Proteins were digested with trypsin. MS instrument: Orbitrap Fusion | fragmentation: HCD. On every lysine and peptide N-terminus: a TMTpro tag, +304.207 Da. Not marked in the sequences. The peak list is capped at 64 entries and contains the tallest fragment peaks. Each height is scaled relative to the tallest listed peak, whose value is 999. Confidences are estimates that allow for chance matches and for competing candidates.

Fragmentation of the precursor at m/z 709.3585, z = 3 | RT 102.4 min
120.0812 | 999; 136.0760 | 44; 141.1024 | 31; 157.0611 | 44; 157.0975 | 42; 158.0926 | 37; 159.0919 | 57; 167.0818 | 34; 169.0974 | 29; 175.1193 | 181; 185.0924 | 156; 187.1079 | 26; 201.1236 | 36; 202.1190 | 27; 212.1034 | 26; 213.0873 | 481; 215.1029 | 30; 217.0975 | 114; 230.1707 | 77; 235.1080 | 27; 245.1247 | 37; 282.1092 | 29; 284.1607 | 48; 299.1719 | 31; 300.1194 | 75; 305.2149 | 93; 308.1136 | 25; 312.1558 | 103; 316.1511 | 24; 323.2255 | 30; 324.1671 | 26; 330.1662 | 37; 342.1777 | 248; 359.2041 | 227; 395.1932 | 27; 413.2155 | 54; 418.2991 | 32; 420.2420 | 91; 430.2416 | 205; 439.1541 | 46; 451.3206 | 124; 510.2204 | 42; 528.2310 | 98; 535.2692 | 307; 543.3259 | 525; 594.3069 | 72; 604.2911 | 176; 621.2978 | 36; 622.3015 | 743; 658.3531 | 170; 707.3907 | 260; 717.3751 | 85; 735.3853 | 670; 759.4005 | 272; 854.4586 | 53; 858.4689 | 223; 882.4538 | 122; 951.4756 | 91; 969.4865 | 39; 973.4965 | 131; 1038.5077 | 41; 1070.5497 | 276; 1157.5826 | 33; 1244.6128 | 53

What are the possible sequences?
DDSLFSSPDVTDIAPSR (prob. 0.99)

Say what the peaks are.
[(120.0812, "immonium F"), (141.1024, "internal AP-CO"), (157.0975, "internal SP-CO"), (158.0926, "y1-NH3"), (167.0818, "internal SP-H2O"), (169.0974, "internal AP"), (175.1193, "y1"), (185.0924, "internal SP"), (187.1079, "internal DV-CO"), (201.1236, "internal SL"), (213.0873, "internal PD"), (215.1029, "internal DV"), (217.0975, "internal FS-H2O"), (235.1080, "internal FS"), (245.1247, "y2-NH3"), (282.1092, "internal SPD-H2O"), (300.1194, "internal SPD"), (305.2149, "whole tag"), (312.1558, "internal PDV"), (316.1511, "internal DSL"), (330.1662, "internal TDI"), (342.1777, "y3-NH3"), (359.2041, "y3"), (413.2155, "y4-NH3"), (420.2420, "b1"), (430.2416, "y4"), (528.2310, "internal PDVTD"), (535.2692, "b2"), (543.3259, "y5"), (594.3069, "a3"), (604.2911, "b3-H2O"), (622.3015, "b3"), (658.3531, "y6"), (707.3907, "a4"), (717.3751, "b4-H2O"), (735.3853, "b4"), (759.4005, "y7"), (854.4586, "a5"), (858.4689, "y8"), (882.4538, "b5"), (951.4756, "b6-H2O"), (969.4865, "b6"), (973.4965, "y9"), (1038.5077, "b7-H2O"), (1070.5497, "y10"), (1157.5826, "y11"), (1244.6128, "y12")]

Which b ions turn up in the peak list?
b1, b2, b3, b4, b5 and b6.